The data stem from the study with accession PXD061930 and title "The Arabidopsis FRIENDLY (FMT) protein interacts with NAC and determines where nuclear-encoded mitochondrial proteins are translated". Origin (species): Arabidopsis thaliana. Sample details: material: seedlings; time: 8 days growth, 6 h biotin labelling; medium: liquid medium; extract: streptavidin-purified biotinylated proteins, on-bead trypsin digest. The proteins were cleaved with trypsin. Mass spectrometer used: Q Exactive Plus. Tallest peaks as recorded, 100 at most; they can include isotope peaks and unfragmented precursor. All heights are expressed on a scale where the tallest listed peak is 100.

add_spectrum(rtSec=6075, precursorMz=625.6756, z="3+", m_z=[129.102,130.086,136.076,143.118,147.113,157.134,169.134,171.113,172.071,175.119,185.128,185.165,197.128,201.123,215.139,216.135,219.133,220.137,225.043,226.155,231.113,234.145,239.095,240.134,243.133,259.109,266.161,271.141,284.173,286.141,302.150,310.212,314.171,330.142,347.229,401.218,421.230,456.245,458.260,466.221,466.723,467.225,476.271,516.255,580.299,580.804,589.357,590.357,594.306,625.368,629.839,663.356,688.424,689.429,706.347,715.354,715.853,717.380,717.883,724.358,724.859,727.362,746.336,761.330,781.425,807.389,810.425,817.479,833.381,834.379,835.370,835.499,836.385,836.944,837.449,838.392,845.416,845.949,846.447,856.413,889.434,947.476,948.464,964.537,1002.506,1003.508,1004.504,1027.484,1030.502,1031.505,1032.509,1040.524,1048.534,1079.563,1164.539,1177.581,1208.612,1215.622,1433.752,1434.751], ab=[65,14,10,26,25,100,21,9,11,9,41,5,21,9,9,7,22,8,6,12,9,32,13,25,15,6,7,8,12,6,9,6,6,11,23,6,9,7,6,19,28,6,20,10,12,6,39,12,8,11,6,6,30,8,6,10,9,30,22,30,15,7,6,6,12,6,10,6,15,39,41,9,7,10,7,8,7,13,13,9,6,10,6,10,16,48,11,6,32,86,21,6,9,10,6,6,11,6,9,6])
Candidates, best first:
  ALEKPKEDEFVLELSK, probability 0.99
PTMs: none
Chemical formula: C85H139N19O28
Calculated monoisotopic mass: 1874.0037 Da
Error: +0.7 ppm
Backbone bonds with an ion: 13 of 15
Precursor neutral mass: 1874.005 Da
Residues the ladder does not order: A1-L2, P5-K6
Fragment assignments:
ion	m/z
y1	147.11
y2	234.15
y3	347.23
y4	476.27
y5	589.36
y6	688.42
y7	835.50
y8	964.54
y9	1079.56
y10	1208.61
y12	1433.75
y12 2+	717.38
y13 2+	781.43
y14 2+	845.95
b2	185.13
b3	314.17
b8 2+	456.25
b9	1040.52
b10 2+	594.31
y1-H2O	129.10
y1-NH3	130.09
y2-H2O	216.14
y4-H2O	458.26
y7-H2O	817.48
y14-H2O 2+	836.94
a2	157.13
int(PKEDEF)	746.34
y5 isotope	590.36
y6 isotope	689.43
y12 2+ isotope	717.88
y14-H2O 2+ isotope	837.45
y14 2+ isotope	846.45
y12 isotope	1434.75